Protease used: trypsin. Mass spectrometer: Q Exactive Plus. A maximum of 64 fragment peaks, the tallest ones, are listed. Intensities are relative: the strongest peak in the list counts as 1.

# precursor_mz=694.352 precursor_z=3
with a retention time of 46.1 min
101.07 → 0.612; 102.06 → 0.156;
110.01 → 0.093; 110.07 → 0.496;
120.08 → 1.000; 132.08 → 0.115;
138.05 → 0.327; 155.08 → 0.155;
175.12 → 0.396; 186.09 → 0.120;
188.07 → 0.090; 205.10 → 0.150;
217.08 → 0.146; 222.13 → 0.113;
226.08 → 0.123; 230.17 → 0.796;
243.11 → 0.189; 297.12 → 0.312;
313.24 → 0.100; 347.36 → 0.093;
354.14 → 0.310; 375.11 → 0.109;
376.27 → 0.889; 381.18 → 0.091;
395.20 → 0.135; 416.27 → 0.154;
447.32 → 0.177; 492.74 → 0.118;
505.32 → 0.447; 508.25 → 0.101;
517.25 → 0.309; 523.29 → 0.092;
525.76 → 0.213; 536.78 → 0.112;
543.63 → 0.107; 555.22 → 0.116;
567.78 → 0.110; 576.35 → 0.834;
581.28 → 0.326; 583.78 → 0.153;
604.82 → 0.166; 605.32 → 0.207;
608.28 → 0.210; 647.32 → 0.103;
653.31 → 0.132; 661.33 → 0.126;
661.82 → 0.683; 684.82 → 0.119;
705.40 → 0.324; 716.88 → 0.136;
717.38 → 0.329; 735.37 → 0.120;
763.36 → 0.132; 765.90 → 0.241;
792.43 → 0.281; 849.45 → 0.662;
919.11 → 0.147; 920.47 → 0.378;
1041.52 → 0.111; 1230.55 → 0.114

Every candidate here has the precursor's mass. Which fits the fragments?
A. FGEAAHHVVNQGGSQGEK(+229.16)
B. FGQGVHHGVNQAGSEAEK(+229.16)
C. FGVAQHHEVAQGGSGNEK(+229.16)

Choice B, FGQGVHHGVNQAGSEAEK(+229.16). Matched b and y ions per candidate: 3 for A, 10 for B and 3 for C.

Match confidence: very high
Peaks accounted for: 120.08 immonium F, 376.27 y1+, 576.35 y3+, 230.17 intact tag, 849.45 y6+, 101.07 immonium Q, 110.07 immonium H, 505.32 y2+, 581.28 b11++, 705.40 y4+, 517.25 b10++, 792.43 y5+, 608.28 b6-H2O+, 243.11 int(NQ), 102.06 immonium E, 205.10 b2+, 217.08 int(SE), 763.36 b7+, 735.37 a7+, 186.09 int(GQ), 508.25 b10-H2O++